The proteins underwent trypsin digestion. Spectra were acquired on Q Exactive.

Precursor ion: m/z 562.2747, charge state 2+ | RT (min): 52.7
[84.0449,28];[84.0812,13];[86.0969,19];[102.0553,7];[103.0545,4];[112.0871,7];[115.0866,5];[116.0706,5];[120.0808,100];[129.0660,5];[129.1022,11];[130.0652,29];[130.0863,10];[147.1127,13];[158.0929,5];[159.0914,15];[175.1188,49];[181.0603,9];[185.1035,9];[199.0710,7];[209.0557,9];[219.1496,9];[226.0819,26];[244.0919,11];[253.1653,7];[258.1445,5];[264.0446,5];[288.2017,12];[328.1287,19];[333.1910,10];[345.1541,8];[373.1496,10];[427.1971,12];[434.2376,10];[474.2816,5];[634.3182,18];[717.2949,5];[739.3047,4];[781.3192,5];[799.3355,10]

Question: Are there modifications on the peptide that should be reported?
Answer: Nope.

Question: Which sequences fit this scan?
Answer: ENFVAETWK, 99%

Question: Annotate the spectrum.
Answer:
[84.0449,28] immonium E-H2O;[84.0812,13] immonium K-NH3;[86.0969,19] ?;[102.0553,7] a1;[103.0545,4] ?;[112.0871,7] ?;[115.0866,5] ?;[116.0706,5] ?;[120.0808,100] immonium F;[129.0660,5] ?;[129.1022,11] y1-H2O;[130.0652,29] ?;[130.0863,10] y1-NH3;[147.1127,13] y1;[158.0929,5] ?;[159.0914,15] immonium W;[175.1188,49] ?;[181.0603,9] ?;[185.1035,9] ?;[199.0710,7] ?;[209.0557,9] ?;[219.1496,9] ?;[226.0819,26] b2-H2O;[244.0919,11] b2;[253.1653,7] ?;[258.1445,5] ?;[264.0446,5] ?;[288.2017,12] ?;[328.1287,19] ?;[333.1910,10] y2;[345.1541,8] ?;[373.1496,10] b3-H2O;[427.1971,12] ?;[434.2376,10] y3;[474.2816,5] ?;[634.3182,18] y5;[717.2949,5] ?;[739.3047,4] ?;[781.3192,5] ?;[799.3355,10] ?

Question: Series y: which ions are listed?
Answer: y1, y2, y3 and y5.

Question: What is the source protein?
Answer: Valine--tRNA ligase (valS, A0A0B6APW8), residues 114 to 122.

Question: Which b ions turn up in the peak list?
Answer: b2.